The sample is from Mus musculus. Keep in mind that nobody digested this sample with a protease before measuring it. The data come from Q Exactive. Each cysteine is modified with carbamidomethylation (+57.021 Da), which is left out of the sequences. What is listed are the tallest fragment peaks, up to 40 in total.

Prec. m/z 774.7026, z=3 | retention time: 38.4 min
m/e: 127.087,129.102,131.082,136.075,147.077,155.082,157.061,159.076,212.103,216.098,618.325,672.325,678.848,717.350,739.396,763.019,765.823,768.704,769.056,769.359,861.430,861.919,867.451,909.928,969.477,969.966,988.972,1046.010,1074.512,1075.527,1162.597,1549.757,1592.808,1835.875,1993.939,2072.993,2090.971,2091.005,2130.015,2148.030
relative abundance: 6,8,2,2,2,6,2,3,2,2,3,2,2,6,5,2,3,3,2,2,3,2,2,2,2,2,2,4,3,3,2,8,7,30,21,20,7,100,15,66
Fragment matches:
y11^2+: 618.325
y13^2+ +LE: 739.396
y14 +D: 1592.808
y15^2+ +E: 861.430
y16 +N: 1835.875
y18 +GT: 1993.939
y19 +P: 2091.005
y19^2+: 1046.010
y20 +G: 2148.030
y20^2+: 1074.512
y2-18: 159.076
y16-17^2+: 909.928
y18-17^2+: 988.972
y19-18: 2072.993
y20-18: 2130.015
b2-18: 157.061
a2: 147.077
p-18^3+: 768.704
GP-28 internal: 127.087
GP internal: 155.082
GPG internal: 212.103
TN internal: 216.098
Best match: SSGPGTNEDLEQRQFNKLGSAS
Match confidence: 90%
Could also be: none close
Calculated monoisotopic mass: 2321.0884 Da
Precursor mass error: -1.0 ppm
Intensity explained: 83%
Cleavages seen: 8 of 21
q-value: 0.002
Species: Mus musculus
Order taken from the database: G5-T6, L10-E11, Q12-S22